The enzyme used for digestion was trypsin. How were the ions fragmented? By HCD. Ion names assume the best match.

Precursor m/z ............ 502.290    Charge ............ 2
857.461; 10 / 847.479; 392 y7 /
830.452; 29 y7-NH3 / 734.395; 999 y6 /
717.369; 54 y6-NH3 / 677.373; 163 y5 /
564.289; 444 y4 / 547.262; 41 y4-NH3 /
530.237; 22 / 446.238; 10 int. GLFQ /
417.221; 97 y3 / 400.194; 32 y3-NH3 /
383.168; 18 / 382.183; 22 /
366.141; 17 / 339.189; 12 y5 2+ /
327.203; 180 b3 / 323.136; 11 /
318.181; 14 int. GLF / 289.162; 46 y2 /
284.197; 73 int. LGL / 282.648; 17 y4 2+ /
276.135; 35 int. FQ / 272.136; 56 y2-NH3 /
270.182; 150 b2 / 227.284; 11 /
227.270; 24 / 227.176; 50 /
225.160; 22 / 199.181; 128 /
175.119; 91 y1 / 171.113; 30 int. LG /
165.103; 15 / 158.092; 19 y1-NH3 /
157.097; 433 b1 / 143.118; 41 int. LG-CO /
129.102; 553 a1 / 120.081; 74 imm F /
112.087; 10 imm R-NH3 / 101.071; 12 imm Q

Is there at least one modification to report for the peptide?
Yes, it bears carbamylation on the N-terminus.

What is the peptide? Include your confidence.
  (+43.01)-LLGLFQNR - probable

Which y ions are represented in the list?
y1, y2, y3, y4, y5, y6 and y7.

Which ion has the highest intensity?
m/z 734.395 is y6: the last 6 residues (GLFQNR), charge 1+.